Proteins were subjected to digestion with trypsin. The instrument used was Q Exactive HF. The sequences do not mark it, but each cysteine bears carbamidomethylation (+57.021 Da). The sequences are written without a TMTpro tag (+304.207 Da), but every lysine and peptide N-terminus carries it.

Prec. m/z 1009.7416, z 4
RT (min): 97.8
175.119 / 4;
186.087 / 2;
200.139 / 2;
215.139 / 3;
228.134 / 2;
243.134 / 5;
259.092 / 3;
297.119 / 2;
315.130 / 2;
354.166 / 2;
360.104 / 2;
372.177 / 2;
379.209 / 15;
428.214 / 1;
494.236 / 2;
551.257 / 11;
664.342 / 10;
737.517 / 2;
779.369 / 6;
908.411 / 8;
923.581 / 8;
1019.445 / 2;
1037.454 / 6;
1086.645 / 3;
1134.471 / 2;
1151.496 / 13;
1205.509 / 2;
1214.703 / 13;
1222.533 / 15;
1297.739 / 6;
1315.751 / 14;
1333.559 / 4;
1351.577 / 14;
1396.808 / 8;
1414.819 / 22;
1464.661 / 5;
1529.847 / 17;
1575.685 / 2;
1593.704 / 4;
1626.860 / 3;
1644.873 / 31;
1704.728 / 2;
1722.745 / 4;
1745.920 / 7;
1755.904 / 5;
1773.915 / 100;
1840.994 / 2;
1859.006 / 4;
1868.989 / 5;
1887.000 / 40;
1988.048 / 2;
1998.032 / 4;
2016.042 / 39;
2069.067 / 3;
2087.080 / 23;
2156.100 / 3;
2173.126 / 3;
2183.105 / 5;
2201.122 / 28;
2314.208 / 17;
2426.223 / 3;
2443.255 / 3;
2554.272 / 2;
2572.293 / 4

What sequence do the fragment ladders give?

Precursor m/z 1009.7416 at 4+ works out to 4034.937 Da neutral mass.

Here is the y series, read from the C-terminus and starting from water plus a proton (19.018):
y1 175.119: +156.101 = R
y3 379.209: +204.090 = a gap consistent with F + G
y4 494.236: +115.027 = D
y5 551.257: +57.021 = G
y6 664.342: +113.085 = L/I
y7 779.369: +115.027 = D
y8 908.411: +129.042 = E
y9 1037.454: +129.043 = E
y10 1151.496: +114.042 = N
y11 1222.533: +71.037 = A
y12 1351.577: +129.044 = E
y13 1464.661: +113.084 = L/I
y14 1593.704: +129.043 = E
y15 1722.745: +129.041 = E
Subtract the last y ion from the whole peptide (MH+): 2313.20 = unidentified residues

The b series goes from the N-terminus, and its starting value is a proton (1.007):
b1 737.517: +736.510 = K(+304.21) with the terminal +304.21
b? 923.581: +186.064 = a gap consistent with W, or A + D, or E + G
b? 1086.645: +163.064 = Y
b? 1214.703: +128.058 = Q
b? 1315.751: +101.048 = T
b? 1414.819: +99.068 = V
b? 1529.847: +115.028 = D
b? 1644.873: +115.026 = D
b? 1773.915: +129.042 = E
b? 1887.000: +113.085 = L/I
b? 2016.042: +129.042 = E
b? 2087.080: +71.038 = A
b? 2201.122: +114.042 = N
b? 2314.208: +113.086 = L/I
b? 2443.255: +129.047 = E
b? 2572.293: +129.038 = E

So far the sequence reads K{186.064}YQTVDDELEANLEELEANEEDLGD{204.090}R, with masses in place of the unread parts. Mass does not tell L from I, so L stands for either.

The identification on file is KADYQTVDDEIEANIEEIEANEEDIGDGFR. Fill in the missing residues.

AD accounts for the 186.064 gap (calc. 186.064).
GF accounts for the 204.090 gap (calc. 204.090).
Peptide mass: 4034.937 Da (calculated).

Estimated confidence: very strong, 99%
Peak annotations:
1773.92 → b10
1887.00 → b11
2016.04 → b12
1644.87 → b9
2201.12 → b14
2087.08 → b13
1414.82 → b7
2314.21 → b15
1529.85 → b8
1222.53 → y11
379.21 → y3
1351.58 → y12
1315.75 → b6
1214.70 → b5
1151.50 → y10
551.26 → y5
664.34 → y6
923.58 → b3
908.41 → y8
1396.81 → b7-H2O
1745.92 → a10
779.37 → y7
1037.45 → y9
1297.74 → b6-H2O
243.13 → internal-EI
1755.90 → b10-H2O
1464.66 → y13
2183.11 → b14-H2O
1868.99 → b11-H2O
1722.75 → y15
1333.56 → y12-H2O
1859.01 → a11
2572.29 → b17
1593.70 → y14
1998.03 → b12-H2O
175.12 → y1
2426.22 → b16-NH3
2173.13 → a14
2443.26 → b16
259.09 → internal-EE
1086.65 → b4
1626.86 → b9-H2O
2069.07 → b13-H2O
215.14 → internal-EI-CO
372.18 → internal-EIE
315.13 → internal-EAN
297.12 → internal-EAN-H2O
360.10 → internal-DDE
200.14 → internal-NI-CO
1134.47 → y10-NH3
186.09 → internal-AN
1205.51 → y11-NH3
1019.45 → y9-H2O
1988.05 → a12
1704.73 → y15-H2O
2554.27 → b17-H2O
737.52 → b1
494.24 → y4
228.13 → internal-NI
1575.69 → y14-H2O
354.17 → internal-EIE-H2O
428.21 → internal-IEAN